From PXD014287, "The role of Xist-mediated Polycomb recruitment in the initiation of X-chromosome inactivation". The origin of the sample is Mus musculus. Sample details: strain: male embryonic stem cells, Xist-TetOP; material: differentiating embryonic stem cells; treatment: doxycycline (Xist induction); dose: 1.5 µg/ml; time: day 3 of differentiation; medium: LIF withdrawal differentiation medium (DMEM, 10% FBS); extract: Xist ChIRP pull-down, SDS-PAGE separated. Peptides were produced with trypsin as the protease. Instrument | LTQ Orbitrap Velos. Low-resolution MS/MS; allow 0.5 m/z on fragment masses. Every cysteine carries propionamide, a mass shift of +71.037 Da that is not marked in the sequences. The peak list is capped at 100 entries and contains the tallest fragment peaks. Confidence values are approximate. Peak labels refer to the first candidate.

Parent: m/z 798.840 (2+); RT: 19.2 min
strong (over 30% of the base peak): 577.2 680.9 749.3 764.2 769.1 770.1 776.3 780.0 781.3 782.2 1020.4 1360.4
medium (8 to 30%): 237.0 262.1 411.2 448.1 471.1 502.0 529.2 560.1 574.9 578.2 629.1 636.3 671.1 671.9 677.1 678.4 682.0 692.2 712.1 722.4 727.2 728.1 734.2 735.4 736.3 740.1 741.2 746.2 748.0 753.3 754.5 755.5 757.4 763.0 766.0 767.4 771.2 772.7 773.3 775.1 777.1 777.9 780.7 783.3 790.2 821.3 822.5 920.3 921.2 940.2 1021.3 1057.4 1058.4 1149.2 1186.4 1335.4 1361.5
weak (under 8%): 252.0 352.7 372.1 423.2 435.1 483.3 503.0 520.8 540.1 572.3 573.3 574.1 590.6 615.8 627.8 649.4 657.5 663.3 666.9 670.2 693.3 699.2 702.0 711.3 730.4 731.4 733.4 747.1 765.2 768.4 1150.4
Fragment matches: 262.1 is y2 +SR, 448.1 is y4 +GE, 577.2 is y5 +E, 692.2 is y6 +D, 821.3 is y7 +E, 920.3 is y8 +V, 1057.4 is y9 +H, 529.2 is y9^2, 1186.4 is y10 +E, 1360.4 is y11 +C, 680.9 is y11^2, 749.3 is y12^2 +H, 237.0 is b2 +VH, 540.1 is b4 +CE, 677.1 is b5 +H, 776.3 is b6 +V, 1020.4 is b8 +ED, 1335.4 is b11 +EGE, 649.4 is a5, 411.2 is b3 or y7^2, 578.2 is y5 M+1, 693.3 is y6 M+1, 822.5 is y7 M+1, 1021.3 is b8 M+1, 1058.4 is y9 M+1, 1361.5 is y11 M+1
Putative peptide: VHCEHVEDEGESR (confidence 99%)
Modifications: only the fixed ones; Calculated monoisotopic mass: 1595.6634 Da; Intensity explained: 35%; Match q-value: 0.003; Residues the ladder does not order: G10-E11, S12-R13